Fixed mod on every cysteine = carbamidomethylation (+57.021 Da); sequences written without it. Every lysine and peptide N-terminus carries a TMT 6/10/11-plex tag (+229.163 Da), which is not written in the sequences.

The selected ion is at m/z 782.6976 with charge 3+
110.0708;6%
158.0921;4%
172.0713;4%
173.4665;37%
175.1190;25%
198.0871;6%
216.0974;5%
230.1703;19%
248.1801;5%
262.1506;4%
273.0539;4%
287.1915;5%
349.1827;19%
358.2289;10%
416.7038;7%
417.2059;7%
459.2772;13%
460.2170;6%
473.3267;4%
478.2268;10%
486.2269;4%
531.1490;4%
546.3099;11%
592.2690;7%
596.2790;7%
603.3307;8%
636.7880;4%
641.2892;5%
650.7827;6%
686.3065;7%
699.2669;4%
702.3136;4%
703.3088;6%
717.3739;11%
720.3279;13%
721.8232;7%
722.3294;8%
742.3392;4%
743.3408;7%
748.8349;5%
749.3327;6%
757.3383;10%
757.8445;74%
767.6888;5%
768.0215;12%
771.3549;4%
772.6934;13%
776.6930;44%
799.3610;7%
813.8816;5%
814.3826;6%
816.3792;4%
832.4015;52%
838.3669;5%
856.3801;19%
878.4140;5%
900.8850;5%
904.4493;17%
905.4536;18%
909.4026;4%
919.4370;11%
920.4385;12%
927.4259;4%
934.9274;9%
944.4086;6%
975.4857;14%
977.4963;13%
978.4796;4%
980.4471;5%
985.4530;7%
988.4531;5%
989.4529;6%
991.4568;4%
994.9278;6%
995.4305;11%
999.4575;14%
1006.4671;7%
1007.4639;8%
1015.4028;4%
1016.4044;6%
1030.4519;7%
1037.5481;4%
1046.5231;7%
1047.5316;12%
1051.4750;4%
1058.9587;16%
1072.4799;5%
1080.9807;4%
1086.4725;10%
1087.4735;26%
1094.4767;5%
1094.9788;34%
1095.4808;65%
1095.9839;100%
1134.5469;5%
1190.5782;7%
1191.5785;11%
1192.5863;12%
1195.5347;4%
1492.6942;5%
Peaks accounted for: no ion series assigned
Shortlist: no confident match

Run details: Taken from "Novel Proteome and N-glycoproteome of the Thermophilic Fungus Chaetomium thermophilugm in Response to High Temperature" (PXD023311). The sample originates from Thermochaetoides thermophila. The peptides result from digestion with trypsin. The instrument was Q Exactive Plus, and the fragmentation method was HCD.